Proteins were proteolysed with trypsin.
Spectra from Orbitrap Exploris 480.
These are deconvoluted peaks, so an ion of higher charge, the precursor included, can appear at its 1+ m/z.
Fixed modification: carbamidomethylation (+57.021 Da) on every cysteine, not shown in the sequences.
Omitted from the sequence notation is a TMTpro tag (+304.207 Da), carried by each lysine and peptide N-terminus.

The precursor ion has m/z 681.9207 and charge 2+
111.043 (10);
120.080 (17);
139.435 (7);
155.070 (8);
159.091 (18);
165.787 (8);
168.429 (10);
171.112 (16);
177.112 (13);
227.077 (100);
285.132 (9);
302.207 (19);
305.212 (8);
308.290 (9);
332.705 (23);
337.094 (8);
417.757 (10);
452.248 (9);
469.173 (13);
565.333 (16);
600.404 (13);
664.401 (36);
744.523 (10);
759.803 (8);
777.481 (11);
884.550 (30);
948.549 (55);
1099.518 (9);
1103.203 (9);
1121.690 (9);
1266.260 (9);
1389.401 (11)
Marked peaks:
302.207,y3 +IGL
452.248,b1 +M[Oxidation]
565.333,b2 +L
664.401,b3 +V
777.481,b4 +I
948.549,b7 +GGG
171.112,y2-H2O
600.404,b3-CH4SO
884.550,b7-CH4SO
305.212,whole tag
Putative IDs:
  M[Oxidation]LVIGGGIIGL (confidence 99%)
Modified residues: oxidation on M1; Molecular formula: C56[13C]7H112N12[15N]2O16S; Precursor error: -0.6 ppm; Bond coverage: 6 of 10; Measured neutral mass: 1361.827 Da